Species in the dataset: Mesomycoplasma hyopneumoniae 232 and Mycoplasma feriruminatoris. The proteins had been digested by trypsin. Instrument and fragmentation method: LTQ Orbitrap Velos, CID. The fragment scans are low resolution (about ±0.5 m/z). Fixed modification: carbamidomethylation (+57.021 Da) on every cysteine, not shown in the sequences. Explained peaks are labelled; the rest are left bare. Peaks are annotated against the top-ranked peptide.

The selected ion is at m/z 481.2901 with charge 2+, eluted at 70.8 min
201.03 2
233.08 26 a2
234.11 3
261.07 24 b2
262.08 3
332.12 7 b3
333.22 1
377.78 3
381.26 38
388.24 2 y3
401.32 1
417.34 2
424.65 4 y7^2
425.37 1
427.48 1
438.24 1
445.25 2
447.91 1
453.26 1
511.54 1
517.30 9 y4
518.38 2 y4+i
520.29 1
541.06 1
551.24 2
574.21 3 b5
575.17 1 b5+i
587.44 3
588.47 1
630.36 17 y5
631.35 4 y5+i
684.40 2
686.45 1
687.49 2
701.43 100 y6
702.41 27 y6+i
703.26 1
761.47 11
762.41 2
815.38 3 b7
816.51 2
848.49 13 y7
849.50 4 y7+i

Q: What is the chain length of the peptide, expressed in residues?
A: Peptide length = 8 residues.

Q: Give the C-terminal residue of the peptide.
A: It is lysine (K).

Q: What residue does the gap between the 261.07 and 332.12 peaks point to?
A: With a residue mass of 71.04, alanine (A) matches the gap of 71.05.

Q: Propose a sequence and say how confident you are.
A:
- IFALEIQK | near certain, 99%

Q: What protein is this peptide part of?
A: Phenylalanine--tRNA ligase beta subunit (pheT, Q601U6, Mesomycoplasma hyopneumoniae), residues 216 to 223.

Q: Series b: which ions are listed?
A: b2, b3, b5 and b7.